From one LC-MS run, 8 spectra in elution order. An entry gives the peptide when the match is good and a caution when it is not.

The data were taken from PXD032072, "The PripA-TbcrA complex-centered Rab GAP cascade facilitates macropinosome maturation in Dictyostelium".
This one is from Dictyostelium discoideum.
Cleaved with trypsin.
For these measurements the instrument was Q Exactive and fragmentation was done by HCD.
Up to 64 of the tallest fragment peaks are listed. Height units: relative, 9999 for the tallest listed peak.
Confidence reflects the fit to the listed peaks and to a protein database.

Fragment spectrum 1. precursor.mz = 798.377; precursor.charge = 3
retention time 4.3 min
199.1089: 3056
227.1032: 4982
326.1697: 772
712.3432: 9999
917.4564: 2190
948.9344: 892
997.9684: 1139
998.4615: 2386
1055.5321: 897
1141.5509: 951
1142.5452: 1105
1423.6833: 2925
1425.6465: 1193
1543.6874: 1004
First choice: TAPEVDEIDPGQSHGFFEVYR
Probability: 60%
Also possible: something else (40%)
Assigned peaks: 199.1089 = internal PE-CO, 227.1032 = internal PE, 712.3432 = y12²⁺, 917.4564 = y7, 997.9684 = y17²⁺, 998.4615 = y17²⁺ 13C, 1141.5509 = y9, 1142.5452 = y9 13C, 1423.6833 = y12

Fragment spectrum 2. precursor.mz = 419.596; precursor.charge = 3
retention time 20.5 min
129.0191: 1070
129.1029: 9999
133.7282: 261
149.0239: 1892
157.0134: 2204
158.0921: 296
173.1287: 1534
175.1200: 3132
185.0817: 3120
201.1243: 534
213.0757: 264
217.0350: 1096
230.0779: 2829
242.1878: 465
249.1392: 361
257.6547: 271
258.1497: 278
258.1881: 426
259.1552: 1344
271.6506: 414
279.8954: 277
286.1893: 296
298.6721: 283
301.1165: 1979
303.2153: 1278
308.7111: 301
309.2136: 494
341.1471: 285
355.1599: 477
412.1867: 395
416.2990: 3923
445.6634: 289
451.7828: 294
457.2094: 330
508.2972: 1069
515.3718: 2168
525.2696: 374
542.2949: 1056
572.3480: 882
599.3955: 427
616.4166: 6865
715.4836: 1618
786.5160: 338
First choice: LKDNAVTVIKR
Probability: 99%
Bond coverage: 9 of 10 | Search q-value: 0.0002 | Species: Dictyostelium discoideum
Assigned peaks: 158.0921 = y1-NH3, 173.1287 = internal VT-CO, 175.1200 = y1, 201.1243 = internal VT, 230.0779 = internal DN, 242.1878 = b2, 258.1881 = y4²⁺, 271.6506 = b5²⁺, 286.1893 = y2-NH3, 301.1165 = internal DNA, 303.2153 = y2, 308.7111 = y5²⁺, 416.2990 = y3, 508.2972 = y9²⁺, 515.3718 = y4, 525.2696 = b5-NH3, 542.2949 = b5, 572.3480 = y10²⁺, 599.3955 = y5-NH3, 616.4166 = y5, 715.4836 = y6, 786.5160 = y7

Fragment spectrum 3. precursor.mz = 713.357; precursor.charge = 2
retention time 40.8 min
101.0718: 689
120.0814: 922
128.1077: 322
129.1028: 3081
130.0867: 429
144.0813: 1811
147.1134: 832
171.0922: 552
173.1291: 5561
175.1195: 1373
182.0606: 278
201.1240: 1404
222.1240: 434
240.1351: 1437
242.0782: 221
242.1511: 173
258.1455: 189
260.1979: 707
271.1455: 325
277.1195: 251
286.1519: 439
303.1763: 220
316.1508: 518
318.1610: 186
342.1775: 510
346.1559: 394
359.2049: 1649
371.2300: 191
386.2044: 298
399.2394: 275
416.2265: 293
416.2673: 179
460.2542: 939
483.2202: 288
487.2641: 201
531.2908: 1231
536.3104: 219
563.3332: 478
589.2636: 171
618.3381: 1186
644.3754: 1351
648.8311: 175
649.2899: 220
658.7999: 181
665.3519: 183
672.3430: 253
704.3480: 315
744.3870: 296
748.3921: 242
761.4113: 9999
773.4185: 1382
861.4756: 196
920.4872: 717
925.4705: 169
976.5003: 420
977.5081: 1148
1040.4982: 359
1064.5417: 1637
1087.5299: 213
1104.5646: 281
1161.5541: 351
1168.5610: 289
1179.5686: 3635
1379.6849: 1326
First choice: EKQDLM[Oxidation]EFEIK
Probability: 90%
Bond coverage: 8 of 10 | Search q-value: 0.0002 | Species: Dictyostelium discoideum
Assigned peaks: 101.0718 = immonium Q, 120.0814 = immonium F, 129.1028 = y1-H2O, 130.0867 = y1-NH3, 147.1134 = y1, 240.1351 = b2-H2O, 258.1455 = b2, 260.1979 = y2, 371.2300 = y3-H2O, 386.2044 = b3, 483.2202 = b4-H2O, 536.3104 = y4, 648.8311 = y10²⁺, 665.3519 = y5, 704.3480 = prec-H2O²⁺, 748.3921 = y6-CH4SO, 861.4756 = y7-CH4SO, 925.4705 = y7, 976.5003 = y8-CH4SO, 1040.4982 = y8, 1104.5646 = y9-CH4SO, 1168.5610 = y9

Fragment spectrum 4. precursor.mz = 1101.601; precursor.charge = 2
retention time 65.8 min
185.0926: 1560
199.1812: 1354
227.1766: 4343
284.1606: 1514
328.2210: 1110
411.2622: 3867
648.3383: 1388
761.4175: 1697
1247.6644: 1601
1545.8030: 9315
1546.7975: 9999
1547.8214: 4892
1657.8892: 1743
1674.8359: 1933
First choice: LITTVEPNSPFEILNVNSSK
Probability: 90%
Bond coverage: 7 of 19 | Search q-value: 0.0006 | Species: Dictyostelium discoideum
Assigned peaks: 185.0926 = internal SP, 199.1812 = a2, 227.1766 = b2, 328.2210 = b3, 411.2622 = b4-H2O, 648.3383 = y6, 761.4175 = y7, 1247.6644 = y11, 1545.8030 = y14, 1546.7975 = y14 13C, 1674.8359 = y15

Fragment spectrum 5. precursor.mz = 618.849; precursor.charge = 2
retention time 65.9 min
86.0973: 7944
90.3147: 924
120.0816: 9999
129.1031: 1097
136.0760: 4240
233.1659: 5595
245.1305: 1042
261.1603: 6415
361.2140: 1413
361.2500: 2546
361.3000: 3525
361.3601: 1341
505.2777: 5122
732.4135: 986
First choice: FLMIINPFNK
Probability: 90%
Bond coverage: 3 of 9 | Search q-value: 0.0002 | Species: Dictyostelium discoideum
Assigned peaks: 86.0973 = immonium L/I, 120.0816 = immonium F, 129.1031 = y1-H2O, 233.1659 = a2, 245.1305 = internal LM, 261.1603 = b2, 505.2777 = b4, 732.4135 = b6

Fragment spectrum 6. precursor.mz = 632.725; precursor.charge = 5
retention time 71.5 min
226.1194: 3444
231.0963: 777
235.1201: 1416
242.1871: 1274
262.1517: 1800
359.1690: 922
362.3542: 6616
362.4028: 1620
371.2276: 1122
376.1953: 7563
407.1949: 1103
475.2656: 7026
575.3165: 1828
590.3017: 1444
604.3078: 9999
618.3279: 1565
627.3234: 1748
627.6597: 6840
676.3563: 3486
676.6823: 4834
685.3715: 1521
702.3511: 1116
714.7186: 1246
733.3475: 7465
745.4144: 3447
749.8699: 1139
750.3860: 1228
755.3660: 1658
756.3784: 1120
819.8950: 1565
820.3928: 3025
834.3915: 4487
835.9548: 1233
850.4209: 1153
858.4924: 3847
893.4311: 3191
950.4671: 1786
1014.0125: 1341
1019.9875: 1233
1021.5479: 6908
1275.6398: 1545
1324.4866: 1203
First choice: IKELESSRPVETFPHEFLWTEEVNSR
Probability: 90%
Bond coverage: 11 of 25 | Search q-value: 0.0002 | Species: Dictyostelium discoideum
Assigned peaks: 231.0963 = internal ET, 235.1201 = internal PH, 242.1871 = b2, 262.1517 = y2, 359.1690 = y3-NH3, 371.2276 = b3, 376.1953 = y3, 475.2656 = y4, 604.3078 = y5, 627.3234 = b16³⁺, 676.3563 = b17³⁺, 685.3715 = b12²⁺, 733.3475 = y6, 750.3860 = b13-NH3²⁺, 834.3915 = y7, 1014.0125 = b17²⁺

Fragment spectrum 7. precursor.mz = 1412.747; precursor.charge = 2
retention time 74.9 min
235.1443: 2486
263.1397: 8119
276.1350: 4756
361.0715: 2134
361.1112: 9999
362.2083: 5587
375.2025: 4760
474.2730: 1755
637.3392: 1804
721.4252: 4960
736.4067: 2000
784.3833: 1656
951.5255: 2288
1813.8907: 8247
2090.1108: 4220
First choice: VYVFQVFKPSDLTYWTEGLKEFK
Probability: 90%
Bond coverage: 7 of 22 | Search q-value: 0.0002 | Species: Dictyostelium discoideum
Assigned peaks: 235.1443 = a2, 263.1397 = b2, 276.1350 = internal FQ, 362.2083 = b3, 375.2025 = internal VFQ, 474.2730 = internal VFQV, 637.3392 = b5, 721.4252 = y6, 736.4067 = b6, 951.5255 = y8, 1813.8907 = y15

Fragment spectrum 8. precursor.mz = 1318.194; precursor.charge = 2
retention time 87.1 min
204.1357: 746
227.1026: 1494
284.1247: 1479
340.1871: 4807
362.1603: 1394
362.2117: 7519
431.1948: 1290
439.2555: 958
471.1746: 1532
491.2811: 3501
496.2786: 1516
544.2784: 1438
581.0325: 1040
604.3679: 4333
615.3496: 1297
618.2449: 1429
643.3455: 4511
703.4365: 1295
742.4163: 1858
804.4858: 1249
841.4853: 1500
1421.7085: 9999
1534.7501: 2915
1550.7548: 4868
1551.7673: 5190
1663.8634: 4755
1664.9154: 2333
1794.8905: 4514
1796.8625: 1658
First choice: VVFGPELVMLEPDEEFTVLSLSGK
Probability: 90%
Bond coverage: 10 of 23 | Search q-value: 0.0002 | Species: Dictyostelium discoideum
Assigned peaks: 204.1357 = y2, 227.1026 = internal PE, 284.1247 = internal GPE, 340.1871 = internal PEL, 431.1948 = internal FGPE, 439.2555 = internal PELV, 471.1746 = internal EPDE, 491.2811 = y5, 604.3679 = y6, 618.2449 = internal PDEEF, 703.4365 = y7, 742.4163 = b7, 804.4858 = y8, 841.4853 = b8, 1421.7085 = y13, 1550.7548 = y14, 1551.7673 = y14 13C, 1663.8634 = y15, 1794.8905 = y16